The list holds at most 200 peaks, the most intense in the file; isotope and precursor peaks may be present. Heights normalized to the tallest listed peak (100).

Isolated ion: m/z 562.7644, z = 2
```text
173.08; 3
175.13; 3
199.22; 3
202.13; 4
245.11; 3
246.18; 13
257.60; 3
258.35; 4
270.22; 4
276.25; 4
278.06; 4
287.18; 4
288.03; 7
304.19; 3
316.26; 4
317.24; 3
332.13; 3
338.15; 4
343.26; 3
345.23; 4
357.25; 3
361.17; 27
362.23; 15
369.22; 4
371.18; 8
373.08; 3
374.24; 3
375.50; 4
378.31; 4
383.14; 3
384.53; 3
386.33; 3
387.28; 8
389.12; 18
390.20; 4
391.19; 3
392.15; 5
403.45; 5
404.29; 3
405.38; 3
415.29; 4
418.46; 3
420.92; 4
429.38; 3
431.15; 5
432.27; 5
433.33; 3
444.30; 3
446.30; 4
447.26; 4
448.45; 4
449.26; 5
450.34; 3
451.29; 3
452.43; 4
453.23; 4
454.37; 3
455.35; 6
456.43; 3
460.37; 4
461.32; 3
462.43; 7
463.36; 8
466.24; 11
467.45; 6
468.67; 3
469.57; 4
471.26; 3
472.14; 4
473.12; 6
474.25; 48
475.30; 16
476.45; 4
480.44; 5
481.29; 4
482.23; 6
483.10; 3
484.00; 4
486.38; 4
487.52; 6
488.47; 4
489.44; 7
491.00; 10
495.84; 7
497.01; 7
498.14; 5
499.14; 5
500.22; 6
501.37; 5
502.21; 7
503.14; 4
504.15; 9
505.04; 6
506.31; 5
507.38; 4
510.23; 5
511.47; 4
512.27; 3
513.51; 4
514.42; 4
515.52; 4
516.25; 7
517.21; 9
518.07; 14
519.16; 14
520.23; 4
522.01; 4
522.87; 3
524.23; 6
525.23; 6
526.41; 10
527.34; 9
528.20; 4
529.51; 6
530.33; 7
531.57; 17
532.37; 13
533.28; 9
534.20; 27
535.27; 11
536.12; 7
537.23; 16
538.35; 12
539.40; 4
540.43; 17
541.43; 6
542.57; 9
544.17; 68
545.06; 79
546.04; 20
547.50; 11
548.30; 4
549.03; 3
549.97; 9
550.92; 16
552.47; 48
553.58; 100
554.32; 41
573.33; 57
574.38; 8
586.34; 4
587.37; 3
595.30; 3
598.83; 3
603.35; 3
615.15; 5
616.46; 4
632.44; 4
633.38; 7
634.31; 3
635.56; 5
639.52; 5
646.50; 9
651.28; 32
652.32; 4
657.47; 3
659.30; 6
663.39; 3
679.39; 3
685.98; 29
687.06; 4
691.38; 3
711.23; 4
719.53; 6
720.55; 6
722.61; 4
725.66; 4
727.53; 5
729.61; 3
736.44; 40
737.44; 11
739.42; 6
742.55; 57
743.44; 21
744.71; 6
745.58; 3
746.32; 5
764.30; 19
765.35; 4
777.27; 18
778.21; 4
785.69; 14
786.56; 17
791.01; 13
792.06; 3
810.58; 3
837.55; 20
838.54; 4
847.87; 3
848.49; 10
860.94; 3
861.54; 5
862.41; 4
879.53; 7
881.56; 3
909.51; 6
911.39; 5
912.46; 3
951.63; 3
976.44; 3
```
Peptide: DGDTYVIDAR
Reliability: firm
Formula: C47H73N13O19
Calculated mass: 1123.5146 Da
Mass error: -0.3 ppm
Intensity explained: 28%
Backbone bonds with an ion: 8 of 9
Peak identities:
553.58  precursor-H2O++
573.33  y5+
474.25  y4+
736.44  y6+
651.28  b6+
534.20  b5-H2O+
361.17  y3+
837.55  y7+
764.30  b7+
389.12  b4+
475.30  y4+ isotope
246.18  y2+
737.44  y6+ isotope
535.27  b5-H2O+ isotope
371.18  b4-H2O+
574.38  y5+ isotope
288.03  b3+
746.32  b7-H2O+
838.54  y7+ isotope
390.20  b4+ isotope
765.35  b7+ isotope
652.32  b6+ isotope
173.08  b2+
175.13  y1+

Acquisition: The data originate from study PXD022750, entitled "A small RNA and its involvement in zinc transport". In terms of species, the sample is from Haloferax volcanii. The sample: strain: H66; genotype: wild type; material: cells; extract: cytosolic fraction; medium: Hv-Ca medium with uracil; time: exponential phase (OD650 0.6-0.74). The proteins had been digested by trypsin. Instrument and fragmentation method: LTQ Orbitrap Velos, CID. Fragment masses are of low resolution, good to about 0.5 m/z.